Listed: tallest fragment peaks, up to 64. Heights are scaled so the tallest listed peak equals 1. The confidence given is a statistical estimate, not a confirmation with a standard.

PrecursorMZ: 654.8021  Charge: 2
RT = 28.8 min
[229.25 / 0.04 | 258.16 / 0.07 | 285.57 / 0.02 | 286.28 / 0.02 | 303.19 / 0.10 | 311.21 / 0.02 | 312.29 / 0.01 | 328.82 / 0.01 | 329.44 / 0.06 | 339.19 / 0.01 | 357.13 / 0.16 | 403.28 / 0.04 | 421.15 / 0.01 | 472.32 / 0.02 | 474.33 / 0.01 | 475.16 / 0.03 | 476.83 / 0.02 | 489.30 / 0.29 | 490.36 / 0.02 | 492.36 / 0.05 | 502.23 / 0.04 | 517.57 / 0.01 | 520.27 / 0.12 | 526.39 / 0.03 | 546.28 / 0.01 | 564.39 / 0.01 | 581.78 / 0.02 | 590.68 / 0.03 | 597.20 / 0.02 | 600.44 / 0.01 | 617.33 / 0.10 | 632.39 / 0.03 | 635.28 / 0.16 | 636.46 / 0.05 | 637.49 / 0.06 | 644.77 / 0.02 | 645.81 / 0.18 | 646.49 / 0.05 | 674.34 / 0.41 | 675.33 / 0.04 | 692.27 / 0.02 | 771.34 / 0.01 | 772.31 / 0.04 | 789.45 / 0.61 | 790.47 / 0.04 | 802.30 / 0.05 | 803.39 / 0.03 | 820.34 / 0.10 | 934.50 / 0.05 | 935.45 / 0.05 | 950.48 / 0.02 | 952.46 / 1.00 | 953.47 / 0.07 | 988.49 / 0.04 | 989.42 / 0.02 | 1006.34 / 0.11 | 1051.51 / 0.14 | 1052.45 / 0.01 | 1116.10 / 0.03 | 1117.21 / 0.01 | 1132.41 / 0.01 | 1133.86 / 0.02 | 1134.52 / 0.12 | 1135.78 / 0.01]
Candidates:
- AGEVYDGQWQR	very high
PTMs: none
Calculated monoisotopic mass: 1307.5895 Da
Share of listed intensity explained: 83%
Backbone bonds with an ion: 8 of 10
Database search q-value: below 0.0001
Measured neutral mass: 1307.590 Da
Stretches of unproven order: A1-E3
Peaks accounted for: b3 (258.16) | y2 (303.19) | b4 (357.13) | y3-NH3 (472.32) | y3 (489.30) | y3 iso1 (490.36) | b5-H2O (502.23) | b5 (520.27) | y8++ (526.39) | y4 (617.33) | b6 (635.28) | b6 iso1 (636.46) | parent-H2O++ (645.81) | y5 (674.34) | y5 iso1 (675.33) | b7 (692.27) | y6-NH3 (772.31) | y6 (789.45) | y6 iso1 (790.47) | b8-H2O (802.30) | b8 (820.34) | y7-H2O (934.50) | y7 (952.46) | y7 iso1 (953.47) | b9-H2O (988.49) | b9 (1006.34) | y8 (1051.51) | y8 iso1 (1052.45) | b10 (1134.52)

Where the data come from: Sample: Verticillium longisporum. The study compares the secreted proteins (exoproteome) of the vascular plant pathogen Verticillium longisporum grown in different media, including non-plant media, pectin-rich simulated xylem medium and xylem sap extracted from Brassica napus. Pre-grown mycelium was shifted into each medium for four days, and supernatant proteins were analysed by gel-based label-free LC-MS/MS. Sample conditions: strain: Vl43; material: culture supernatant (exoproteome); medium: simulated xylem medium; time: 4 days in test medium after 4 days pre-culture. Digest: trypsin. Fragment spectra were generated by CID and measured on LTQ Orbitrap Velos. Low-resolution MS/MS; allow 0.5 m/z on fragment masses.